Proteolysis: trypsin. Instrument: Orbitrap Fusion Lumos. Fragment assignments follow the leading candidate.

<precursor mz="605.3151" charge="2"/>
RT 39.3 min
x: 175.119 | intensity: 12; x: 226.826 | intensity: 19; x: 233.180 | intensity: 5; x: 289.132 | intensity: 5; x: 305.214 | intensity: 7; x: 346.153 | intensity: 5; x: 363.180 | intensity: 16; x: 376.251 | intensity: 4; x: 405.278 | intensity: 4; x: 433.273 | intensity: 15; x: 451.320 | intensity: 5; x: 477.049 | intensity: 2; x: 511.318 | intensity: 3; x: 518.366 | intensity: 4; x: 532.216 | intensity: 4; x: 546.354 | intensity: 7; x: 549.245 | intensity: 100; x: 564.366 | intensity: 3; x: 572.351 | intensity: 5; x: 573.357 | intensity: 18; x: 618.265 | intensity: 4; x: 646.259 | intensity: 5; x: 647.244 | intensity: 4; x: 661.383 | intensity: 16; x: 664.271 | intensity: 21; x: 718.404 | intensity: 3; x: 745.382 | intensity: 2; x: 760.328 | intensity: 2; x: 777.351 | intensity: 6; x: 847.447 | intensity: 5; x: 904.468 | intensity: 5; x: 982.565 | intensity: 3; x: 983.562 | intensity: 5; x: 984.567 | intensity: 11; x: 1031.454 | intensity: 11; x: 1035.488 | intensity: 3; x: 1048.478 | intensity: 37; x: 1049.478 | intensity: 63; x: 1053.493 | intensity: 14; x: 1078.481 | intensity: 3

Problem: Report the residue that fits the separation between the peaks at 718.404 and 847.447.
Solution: The separation is 129.043, consistent with glutamate (E) at residue mass 129.043.

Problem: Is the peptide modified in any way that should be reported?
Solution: Yes, the peptide is modified: a TMTpro tag on the N-terminus and deamidation on N3.

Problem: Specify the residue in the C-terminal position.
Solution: Arginine, R.

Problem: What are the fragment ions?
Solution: [(549.25, "y5"), (664.27, "y6"), (363.18, "y3"), (661.38, "b3"), (433.27, "b1"), (175.12, "y1"), (546.35, "b2"), (305.21, "whole tag"), (777.35, "y7"), (346.15, "y3-17"), (646.26, "y6-18"), (904.47, "b6"), (847.45, "b5"), (289.13, "y2-17"), (647.24, "y6-17"), (518.37, "a2"), (532.22, "y5-17"), (405.28, "a1"), (718.40, "b4"), (760.33, "y7-17")]

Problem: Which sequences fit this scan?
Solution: [TMTpro]-QLN[Deamidated]GEGMR
Confidence: 99%
Other contenders: none